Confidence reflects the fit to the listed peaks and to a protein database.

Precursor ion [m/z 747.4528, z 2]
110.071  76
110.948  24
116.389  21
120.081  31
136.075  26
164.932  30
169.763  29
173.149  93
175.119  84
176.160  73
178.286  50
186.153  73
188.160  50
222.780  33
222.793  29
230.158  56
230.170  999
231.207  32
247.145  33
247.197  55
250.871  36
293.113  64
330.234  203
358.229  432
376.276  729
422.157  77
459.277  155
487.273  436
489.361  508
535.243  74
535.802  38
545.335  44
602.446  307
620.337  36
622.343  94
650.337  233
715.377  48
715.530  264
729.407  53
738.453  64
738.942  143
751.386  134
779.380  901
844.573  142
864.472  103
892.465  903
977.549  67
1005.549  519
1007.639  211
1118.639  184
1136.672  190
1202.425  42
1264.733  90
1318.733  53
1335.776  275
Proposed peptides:
- [TMT6plex]-QEYELIIK[TMT6plex] | very high, 99%
Modified residues: a TMT 6/10/11-plex tag on the N-terminus and a TMT 6/10/11-plex tag on K8
Molecular formula: C64[13C]8H118N12[15N]2O19
Monoisotopic mass: 1492.8907 Da
Error: +0.2 ppm
Bond coverage: 7 of 7
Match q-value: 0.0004
Residues the ladder does not order: none
Annotation: y_1 376.276 | y_2 489.361 | y_3 602.446 | y_4 715.530 | y_5 844.573 | y_6 1007.639 | y_7 1136.672 | b_1 358.229 | b_2 487.273 | b_3 650.337 | b_4 779.380 | b_5 892.465 | b_6 1005.549 | b_7 1118.639 | a_1 330.234 | a_2 459.277 | a_3 622.343 | a_4 751.386 | a_5 864.472 | a_6 977.549 | parent-H2O^2+ 738.453 | parent-NH3^2+ 738.942 | int. EY 293.113 | int. EYE 422.157 | int. EYEL 535.243 | Imm-Y 136.075 | intact tag 230.170

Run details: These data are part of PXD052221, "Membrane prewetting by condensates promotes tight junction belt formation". Species of origin: Canis lupus familiaris. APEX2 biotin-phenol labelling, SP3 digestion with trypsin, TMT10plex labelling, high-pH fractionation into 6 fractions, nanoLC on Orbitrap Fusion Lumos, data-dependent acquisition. Sample details: strain: MDCK-II. Digestion protease: trypsin. Instrument of acquisition: Orbitrap Fusion Lumos.